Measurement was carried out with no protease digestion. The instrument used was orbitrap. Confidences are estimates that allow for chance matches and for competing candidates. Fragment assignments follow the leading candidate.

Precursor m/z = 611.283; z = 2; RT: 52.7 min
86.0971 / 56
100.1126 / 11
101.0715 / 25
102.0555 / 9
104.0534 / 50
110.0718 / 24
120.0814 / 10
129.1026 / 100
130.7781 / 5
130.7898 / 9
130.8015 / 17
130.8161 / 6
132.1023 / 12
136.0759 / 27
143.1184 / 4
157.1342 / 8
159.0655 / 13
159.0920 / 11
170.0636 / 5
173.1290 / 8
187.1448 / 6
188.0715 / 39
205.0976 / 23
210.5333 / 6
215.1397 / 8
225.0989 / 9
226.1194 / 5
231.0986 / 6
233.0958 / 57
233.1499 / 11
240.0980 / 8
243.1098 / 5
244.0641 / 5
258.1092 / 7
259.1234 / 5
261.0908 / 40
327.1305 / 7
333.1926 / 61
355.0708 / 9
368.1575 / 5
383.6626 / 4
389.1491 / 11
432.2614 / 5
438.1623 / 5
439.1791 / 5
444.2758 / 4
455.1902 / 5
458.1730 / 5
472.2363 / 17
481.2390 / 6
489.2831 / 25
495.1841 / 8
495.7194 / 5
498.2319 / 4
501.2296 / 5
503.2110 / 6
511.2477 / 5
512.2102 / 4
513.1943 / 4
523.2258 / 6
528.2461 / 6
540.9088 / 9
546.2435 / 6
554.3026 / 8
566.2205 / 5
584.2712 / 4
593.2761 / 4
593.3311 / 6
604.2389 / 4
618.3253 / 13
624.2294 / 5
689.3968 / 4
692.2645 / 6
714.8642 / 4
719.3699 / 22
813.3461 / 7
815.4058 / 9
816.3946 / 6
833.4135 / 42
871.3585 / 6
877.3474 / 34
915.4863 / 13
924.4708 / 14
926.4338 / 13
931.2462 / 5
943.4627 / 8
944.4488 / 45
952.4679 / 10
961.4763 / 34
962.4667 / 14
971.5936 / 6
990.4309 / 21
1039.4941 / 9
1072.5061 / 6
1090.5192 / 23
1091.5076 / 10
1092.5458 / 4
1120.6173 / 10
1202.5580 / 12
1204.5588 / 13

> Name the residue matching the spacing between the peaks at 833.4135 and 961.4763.
A difference of 128.0628 is observed; it matches glutamine (Q), residue mass 128.0586.

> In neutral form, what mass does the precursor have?
1220.551 Da, where the mass equals 2 times (m/z − 1.00728).

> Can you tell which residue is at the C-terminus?
W, tryptophan.

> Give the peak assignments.
Imm-Q (101.0715); Imm-E (102.0555); Imm-M (104.0534); Imm-W (159.0920); y1 (205.0976); a2 (233.0958); b2 (261.0908); y2 (333.1926); b3 (389.1491); y3 (432.2614); y8-18^2 (472.2363); y8^2 (481.2390); y4 (489.2831); b5 (604.2389); y5 (618.3253); y6 (719.3699); y7-18 (815.4058); y7-17 (816.3946); y7 (833.4135); b8-18 (871.3585); y8-18 (943.4627); y8-17 (944.4488); y8 (961.4763); y9-18 (1072.5061); y9 (1090.5192)

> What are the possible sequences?
MEQNTEGVKW
ID confidence: 99%

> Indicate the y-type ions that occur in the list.
y1, y2, y3, y4, y5, y6, y7, y8 and y9.